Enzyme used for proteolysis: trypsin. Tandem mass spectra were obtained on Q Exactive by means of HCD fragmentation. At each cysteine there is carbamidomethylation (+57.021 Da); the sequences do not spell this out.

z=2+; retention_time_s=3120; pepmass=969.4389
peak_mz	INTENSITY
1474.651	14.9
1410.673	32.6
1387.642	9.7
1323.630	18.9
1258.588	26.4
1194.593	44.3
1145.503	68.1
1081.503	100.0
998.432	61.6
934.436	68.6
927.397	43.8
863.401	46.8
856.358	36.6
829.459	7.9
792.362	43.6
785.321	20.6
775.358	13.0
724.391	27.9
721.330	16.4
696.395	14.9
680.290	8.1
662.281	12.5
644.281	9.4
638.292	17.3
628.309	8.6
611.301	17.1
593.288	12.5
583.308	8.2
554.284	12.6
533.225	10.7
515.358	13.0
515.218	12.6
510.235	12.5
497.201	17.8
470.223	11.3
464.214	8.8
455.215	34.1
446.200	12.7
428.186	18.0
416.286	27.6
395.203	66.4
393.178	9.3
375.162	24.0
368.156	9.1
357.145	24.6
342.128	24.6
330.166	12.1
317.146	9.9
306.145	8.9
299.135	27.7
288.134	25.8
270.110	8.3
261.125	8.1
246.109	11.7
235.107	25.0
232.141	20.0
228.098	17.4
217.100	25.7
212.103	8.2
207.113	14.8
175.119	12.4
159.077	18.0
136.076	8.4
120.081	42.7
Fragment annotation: 120.081: imm(F), 136.076: imm(Y), 159.077: int(SA), 175.119: y(1), 207.113: a(2), 217.100: b(2)-18, 228.098: int(SAS-18), 232.141: y(2), 235.107: b(2), 246.109: int(SAS), 288.134: b(3)-18, 306.145: b(3), 317.146: int(SASA), 330.166: int(SEI), 375.162: b(4)-18, 393.178: b(4), 395.203: y(3), 446.200: b(5)-18, 464.214: b(5), 510.235: y(4), 638.292: y(5), 662.281: b(7)-18, 680.290: b(7), 721.330: y(6)-64, 775.358: b(8)-18, 785.321: y(6), 792.362: y(7)-64, 856.358: y(7), 863.401: y(8)-64, 927.397: y(8), 934.436: y(9)-64, 998.432: y(9), 1081.503: y(10)-64, 1145.503: y(10), 1194.593: y(11)-64, 1258.588: y(11), 1323.630: y(12)-64, 1387.642: y(12), 1474.651: y(13)
Candidates, best first:
* FSASASEIFAAAM[Oxidation]QDYGR, very high
PTMs: oxidation on M13
Formula: C84H124N22O29S
Calculated monoisotopic mass: 1936.8625 Da
Bonds covered: 16 of 17
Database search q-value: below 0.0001